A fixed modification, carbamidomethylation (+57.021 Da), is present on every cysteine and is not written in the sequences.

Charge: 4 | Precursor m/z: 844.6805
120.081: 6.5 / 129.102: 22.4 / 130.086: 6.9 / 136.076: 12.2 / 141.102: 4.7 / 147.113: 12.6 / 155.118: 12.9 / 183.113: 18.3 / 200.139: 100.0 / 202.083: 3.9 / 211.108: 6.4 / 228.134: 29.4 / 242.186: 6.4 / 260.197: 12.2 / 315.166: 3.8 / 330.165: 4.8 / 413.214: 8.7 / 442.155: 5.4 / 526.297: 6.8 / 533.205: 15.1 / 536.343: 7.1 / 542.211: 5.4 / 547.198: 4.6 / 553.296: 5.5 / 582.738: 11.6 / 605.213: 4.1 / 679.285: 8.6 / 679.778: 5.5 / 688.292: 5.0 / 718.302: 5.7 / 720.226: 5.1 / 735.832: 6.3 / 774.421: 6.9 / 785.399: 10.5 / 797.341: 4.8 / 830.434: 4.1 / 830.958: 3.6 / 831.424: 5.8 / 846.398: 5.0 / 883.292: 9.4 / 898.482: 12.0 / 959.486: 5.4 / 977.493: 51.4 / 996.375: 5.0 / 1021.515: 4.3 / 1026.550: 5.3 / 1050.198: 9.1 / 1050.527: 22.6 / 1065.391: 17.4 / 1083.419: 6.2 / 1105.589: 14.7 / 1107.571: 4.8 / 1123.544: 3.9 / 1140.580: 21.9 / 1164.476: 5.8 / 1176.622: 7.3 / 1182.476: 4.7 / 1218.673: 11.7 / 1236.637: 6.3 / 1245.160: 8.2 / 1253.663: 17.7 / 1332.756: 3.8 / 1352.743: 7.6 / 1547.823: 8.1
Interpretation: NLSNSEEIHSDFQTLISEILKPNDDYLLK, probable
Formula: C149H235N37O52; Calculated monoisotopic mass: 3374.6882 Da; Precursor error: +1.4 ppm; Explained intensity: 60%; Observed mass: 3374.693 Da; Peptide ends: one end was not made by the enzyme; Order not shown by the fragments: N1-L2, N4-I8, S10-L15, S17-I19, P22-D25, Y26-L27
Peaks accounted for:
imm(F)	120.08
y1-H2O	129.10
y1-NH3	130.09
imm(Y)	136.08
y1	147.11
a2	200.14
int SN	202.08
b2-NH3	211.11
b2	228.13
y2-H2O	242.19
y2	260.20
b3	315.17
int ISE	330.17
int PNDD	442.16
y4	536.34
y9++	553.30
int PNDDYL	718.30
y13++	774.42
y21+++	830.43
y14++	830.96
y8-H2O	959.49
y8	977.49
y27+++	1050.20
y27+++ 13C	1050.53
y9	1105.59
y20++	1176.62
y10	1218.67
y21-NH3++	1236.64
y21++	1245.16
y13	1547.82

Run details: The sample was sourced from Homo sapiens. Sample conditions: material: L-PRF conditioned medium; extract: conditioned medium, 3 kDa ultrafiltration. Cleavage enzyme: trypsin. Fragmentation by HCD; spectra measured on LTQ Orbitrap Elite.